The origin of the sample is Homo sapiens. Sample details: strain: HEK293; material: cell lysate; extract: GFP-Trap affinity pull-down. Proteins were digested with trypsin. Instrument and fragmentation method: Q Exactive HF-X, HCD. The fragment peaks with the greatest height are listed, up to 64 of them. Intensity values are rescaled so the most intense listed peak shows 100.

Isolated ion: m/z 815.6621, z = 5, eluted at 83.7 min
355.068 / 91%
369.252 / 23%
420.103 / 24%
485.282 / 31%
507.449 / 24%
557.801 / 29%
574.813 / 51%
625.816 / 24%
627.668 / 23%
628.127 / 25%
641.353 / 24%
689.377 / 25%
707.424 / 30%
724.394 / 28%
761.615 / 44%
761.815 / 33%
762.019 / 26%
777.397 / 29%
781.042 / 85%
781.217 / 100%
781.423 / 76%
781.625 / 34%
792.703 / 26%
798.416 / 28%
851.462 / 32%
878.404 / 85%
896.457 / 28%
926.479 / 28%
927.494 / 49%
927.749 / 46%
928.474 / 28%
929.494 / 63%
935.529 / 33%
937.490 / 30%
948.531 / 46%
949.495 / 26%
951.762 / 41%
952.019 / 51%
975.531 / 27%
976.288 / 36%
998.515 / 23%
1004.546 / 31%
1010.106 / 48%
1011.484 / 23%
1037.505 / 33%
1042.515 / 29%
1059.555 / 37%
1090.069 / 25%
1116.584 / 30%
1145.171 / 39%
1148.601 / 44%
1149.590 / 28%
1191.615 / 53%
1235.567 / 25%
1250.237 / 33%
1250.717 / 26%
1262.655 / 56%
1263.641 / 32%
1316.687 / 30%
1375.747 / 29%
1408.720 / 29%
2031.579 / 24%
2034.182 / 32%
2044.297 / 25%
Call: GQRLPQALAPLPPRLPELAPTAPLPYPAPEASGPPAVAPR, probability 60%
Neutral mass: 4073.274 Da
Peaks accounted for:
355.068 / 91% = unassigned
369.252 / 23% = unassigned
420.103 / 24% = unassigned
485.282 / 31% = unassigned
507.449 / 24% = unassigned
557.801 / 29% = unassigned
574.813 / 51% = y_12++
625.816 / 24% = unassigned
627.668 / 23% = unassigned
628.127 / 25% = unassigned
641.353 / 24% = unassigned
689.377 / 25% = unassigned
707.424 / 30% = y_7
724.394 / 28% = unassigned
761.615 / 44% = unassigned
761.815 / 33% = unassigned
762.019 / 26% = unassigned
777.397 / 29% = unassigned
781.042 / 85% = unassigned
781.217 / 100% = unassigned
781.423 / 76% = unassigned
781.625 / 34% = unassigned
792.703 / 26% = unassigned
798.416 / 28% = unassigned
851.462 / 32% = y_9
878.404 / 85% = unassigned
896.457 / 28% = unassigned
926.479 / 28% = unassigned
927.494 / 49% = unassigned
927.749 / 46% = unassigned
928.474 / 28% = unassigned
929.494 / 63% = y_19++
935.529 / 33% = b_9
937.490 / 30% = unassigned
948.531 / 46% = unassigned
949.495 / 26% = unassigned
951.762 / 41% = unassigned
952.019 / 51% = unassigned
975.531 / 27% = unassigned
976.288 / 36% = unassigned
998.515 / 23% = unassigned
1004.546 / 31% = unassigned
1010.106 / 48% = b_19++
1011.484 / 23% = unassigned
1037.505 / 33% = unassigned
1042.515 / 29% = unassigned
1059.555 / 37% = unassigned
1090.069 / 25% = unassigned
1116.584 / 30% = unassigned
1145.171 / 39% = unassigned
1148.601 / 44% = y_12
1149.590 / 28% = unassigned
1191.615 / 53% = unassigned
1235.567 / 25% = unassigned
1250.237 / 33% = unassigned
1250.717 / 26% = unassigned
1262.655 / 56% = unassigned
1263.641 / 32% = unassigned
1316.687 / 30% = y_14
1375.747 / 29% = unassigned
1408.720 / 29% = unassigned
2031.579 / 24% = unassigned
2034.182 / 32% = unassigned
2044.297 / 25% = unassigned